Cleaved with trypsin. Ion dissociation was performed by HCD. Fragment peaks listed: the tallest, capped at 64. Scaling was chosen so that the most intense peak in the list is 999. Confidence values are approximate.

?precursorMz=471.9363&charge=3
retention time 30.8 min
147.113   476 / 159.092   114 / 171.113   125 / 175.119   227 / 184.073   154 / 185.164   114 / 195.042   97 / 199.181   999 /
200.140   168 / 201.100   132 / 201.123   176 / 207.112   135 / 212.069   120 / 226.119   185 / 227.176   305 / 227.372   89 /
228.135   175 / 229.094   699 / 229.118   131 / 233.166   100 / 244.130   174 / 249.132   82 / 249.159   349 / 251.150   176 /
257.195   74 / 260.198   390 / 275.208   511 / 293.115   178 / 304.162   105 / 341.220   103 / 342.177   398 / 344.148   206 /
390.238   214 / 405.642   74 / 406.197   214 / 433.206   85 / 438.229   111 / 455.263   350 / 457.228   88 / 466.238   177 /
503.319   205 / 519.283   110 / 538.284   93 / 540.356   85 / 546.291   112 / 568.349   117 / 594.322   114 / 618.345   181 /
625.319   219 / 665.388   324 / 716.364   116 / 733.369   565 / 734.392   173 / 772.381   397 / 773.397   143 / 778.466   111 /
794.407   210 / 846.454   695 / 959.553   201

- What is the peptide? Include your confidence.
  LINNIIDDIDKK, probability 0.99

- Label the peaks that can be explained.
  147.113 -> y1 | 199.181 -> a2 | 227.176 -> b2 | 275.208 -> y2 | 341.220 -> b3 | 342.177 -> int. INN | 344.148 -> int. IDD | 390.238 -> y3 | 438.229 -> b4-NH3 | 455.263 -> b4 | 457.228 -> int. IIDD | 503.319 -> y4 | 568.349 -> b5 | 594.322 -> y10++ | 618.345 -> y5 | 733.369 -> y6 | 846.454 -> y7 | 959.553 -> y8

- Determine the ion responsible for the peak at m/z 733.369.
  For m/z 733.369, the assignment is y6: the last 6 residues (DDIDKK), charge 1+.